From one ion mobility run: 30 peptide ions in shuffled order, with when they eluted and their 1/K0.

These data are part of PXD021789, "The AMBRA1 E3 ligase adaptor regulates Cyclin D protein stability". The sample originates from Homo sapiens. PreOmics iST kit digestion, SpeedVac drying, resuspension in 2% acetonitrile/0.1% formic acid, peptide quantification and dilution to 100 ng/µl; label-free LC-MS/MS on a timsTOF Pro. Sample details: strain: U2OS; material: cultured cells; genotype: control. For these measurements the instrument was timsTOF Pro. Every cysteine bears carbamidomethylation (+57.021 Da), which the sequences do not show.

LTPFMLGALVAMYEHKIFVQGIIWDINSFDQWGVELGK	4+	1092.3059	46.9	1.067
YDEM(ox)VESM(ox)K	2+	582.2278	3.5	0.889
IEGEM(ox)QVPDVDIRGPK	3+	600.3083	15.9	0.894
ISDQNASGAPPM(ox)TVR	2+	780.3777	8.1	1.009
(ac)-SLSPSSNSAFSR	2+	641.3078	14.8	0.961
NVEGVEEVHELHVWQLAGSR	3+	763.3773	22.3	0.999
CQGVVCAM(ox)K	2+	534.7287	1.1	0.863
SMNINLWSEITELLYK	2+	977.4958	42.9	1.187
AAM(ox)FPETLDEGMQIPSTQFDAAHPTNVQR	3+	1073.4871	25.3	1.093
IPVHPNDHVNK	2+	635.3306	4.4	0.952
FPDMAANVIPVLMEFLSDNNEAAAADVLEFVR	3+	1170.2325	47.1	1.170
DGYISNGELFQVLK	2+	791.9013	27.9	1.066
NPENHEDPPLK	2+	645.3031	4.7	0.935
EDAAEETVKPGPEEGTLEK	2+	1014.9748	11.2	1.188
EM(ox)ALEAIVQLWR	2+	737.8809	32.9	0.980
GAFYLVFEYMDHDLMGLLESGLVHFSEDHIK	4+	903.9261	46.9	1.094
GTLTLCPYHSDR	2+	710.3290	12.9	1.018
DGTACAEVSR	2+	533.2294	1.1	0.858
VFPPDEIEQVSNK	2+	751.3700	18.5	1.016
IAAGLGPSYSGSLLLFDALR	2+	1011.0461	35.7	1.214
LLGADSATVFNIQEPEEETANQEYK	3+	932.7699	24.9	1.024
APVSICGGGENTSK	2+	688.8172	8.0	0.962
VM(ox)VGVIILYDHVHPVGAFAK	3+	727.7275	26.6	0.989
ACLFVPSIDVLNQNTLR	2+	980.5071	30.9	1.168
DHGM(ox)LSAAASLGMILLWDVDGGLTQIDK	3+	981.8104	44.7	1.048
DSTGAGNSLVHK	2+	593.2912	3.7	0.921
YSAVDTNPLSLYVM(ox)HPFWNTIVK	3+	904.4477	33.9	1.060
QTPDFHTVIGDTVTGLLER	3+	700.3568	31.8	0.904
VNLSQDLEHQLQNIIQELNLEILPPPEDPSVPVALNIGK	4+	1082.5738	46.9	1.021
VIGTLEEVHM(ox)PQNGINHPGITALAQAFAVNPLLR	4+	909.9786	33.6	1.138